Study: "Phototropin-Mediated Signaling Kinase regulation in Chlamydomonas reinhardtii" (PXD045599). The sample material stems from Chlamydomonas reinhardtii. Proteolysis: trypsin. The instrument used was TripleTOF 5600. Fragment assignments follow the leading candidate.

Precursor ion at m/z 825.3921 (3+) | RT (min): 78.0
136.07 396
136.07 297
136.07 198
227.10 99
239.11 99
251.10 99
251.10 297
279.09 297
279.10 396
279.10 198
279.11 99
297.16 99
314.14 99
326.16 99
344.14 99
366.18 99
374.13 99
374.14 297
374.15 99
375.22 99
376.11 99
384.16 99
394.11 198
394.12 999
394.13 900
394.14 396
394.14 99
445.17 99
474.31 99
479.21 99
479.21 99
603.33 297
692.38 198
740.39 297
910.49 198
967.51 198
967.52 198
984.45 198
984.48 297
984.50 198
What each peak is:
- y3 +VEK, 375.22
- y5 +EV, 603.33
- y6 +H, 740.39
- y8 +GI, 910.49
- y9 +G, 967.52
- y17++, 984.48
- b2 +YD, 279.10
- b3 +D, 394.13
- b3-H2O, 376.11
- a2, 251.10
- internal DDL, 344.14
- internal PEM[Oxidation], 374.14
- Y immonium, 136.07
Leading candidate: YDDLPEM[Oxidation]AFYM[Oxidation]VGGIHEVVEK (0.90)
Calculated monoisotopic mass: 2473.1182 Da; Intensity explained: 42%; Cleavages seen: 8 of 20; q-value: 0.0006; From protein: ATP synthase subunit beta, mitochondrial (ATP2, P38482); Measured neutral mass: 2473.154 Da